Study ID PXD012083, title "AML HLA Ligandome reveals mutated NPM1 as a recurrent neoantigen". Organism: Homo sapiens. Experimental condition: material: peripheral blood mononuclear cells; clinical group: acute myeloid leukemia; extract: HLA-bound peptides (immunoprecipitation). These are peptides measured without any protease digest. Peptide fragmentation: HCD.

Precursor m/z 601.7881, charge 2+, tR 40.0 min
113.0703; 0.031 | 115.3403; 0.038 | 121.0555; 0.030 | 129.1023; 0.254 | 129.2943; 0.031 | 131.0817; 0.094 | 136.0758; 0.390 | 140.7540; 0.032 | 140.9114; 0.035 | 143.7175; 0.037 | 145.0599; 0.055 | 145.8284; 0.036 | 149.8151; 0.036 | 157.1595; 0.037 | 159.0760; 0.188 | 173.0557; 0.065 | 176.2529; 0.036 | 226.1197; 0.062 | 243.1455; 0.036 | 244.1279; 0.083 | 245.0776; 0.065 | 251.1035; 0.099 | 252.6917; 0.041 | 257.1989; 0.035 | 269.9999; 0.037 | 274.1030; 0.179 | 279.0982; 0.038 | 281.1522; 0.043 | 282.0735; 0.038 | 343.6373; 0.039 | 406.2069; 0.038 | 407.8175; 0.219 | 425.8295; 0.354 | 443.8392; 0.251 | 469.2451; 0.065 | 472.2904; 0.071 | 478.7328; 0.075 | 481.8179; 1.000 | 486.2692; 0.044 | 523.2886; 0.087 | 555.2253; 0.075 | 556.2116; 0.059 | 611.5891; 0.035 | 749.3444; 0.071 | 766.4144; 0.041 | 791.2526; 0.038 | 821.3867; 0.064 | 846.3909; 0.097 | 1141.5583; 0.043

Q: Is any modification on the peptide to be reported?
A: None.

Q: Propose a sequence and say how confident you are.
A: TGDYDKKNYV (prob. 95%)

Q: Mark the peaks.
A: y_2 at 281.1522; y_4 at 523.2886; y_6 at 766.4144; b_2 at 159.0760; b_3 at 274.1030; a_2 at 131.0817; internal-KNY at 406.2069; internal-DKKN at 486.2692; imm. Y at 136.0758